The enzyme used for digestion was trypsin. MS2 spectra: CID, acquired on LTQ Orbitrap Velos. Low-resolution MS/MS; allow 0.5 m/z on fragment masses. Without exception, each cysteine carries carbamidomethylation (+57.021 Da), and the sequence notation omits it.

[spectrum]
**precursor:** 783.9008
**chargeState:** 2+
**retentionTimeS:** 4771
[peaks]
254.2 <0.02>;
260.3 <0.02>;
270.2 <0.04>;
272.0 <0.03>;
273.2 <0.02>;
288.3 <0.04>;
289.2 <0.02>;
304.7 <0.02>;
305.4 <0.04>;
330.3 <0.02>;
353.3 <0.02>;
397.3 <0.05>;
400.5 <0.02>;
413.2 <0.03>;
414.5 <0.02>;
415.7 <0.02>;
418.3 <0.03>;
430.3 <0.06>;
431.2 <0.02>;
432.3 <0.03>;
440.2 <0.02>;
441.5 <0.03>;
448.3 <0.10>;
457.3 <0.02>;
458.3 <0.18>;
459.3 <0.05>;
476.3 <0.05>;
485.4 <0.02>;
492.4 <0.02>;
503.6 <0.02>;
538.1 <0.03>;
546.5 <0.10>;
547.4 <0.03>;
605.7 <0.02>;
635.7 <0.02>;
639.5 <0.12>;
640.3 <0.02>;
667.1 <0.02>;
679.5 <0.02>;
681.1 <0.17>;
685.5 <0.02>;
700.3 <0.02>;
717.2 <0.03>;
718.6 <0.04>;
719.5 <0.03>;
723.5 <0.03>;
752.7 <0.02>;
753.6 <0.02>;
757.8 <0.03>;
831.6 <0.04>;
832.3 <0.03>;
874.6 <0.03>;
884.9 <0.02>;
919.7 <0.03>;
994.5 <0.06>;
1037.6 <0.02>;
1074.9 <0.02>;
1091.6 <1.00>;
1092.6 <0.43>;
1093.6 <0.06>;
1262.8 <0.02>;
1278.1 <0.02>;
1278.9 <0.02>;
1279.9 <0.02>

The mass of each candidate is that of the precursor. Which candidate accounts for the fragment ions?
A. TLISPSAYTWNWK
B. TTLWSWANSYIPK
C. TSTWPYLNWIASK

C, i.e. TSTWPYLNWIASK.

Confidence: very strong
Peaks accounted for:
* 288.3 = y(3)-NH3
* 305.4 = y(3)
* 418.3 = y(4)
* 448.3 = a(4)
* 458.3 = b(4)-H2O
* 459.3 = b(4)-H2O M+1
* 476.3 = b(4)
* 546.5 = y(9) 2+
* 639.5 = y(10) 2+
* 681.1 = y(11)-H2O 2+
* 994.5 = y(8)
* 1091.6 = y(9)
* 1092.6 = y(9) M+1
* 1262.8 = b(10)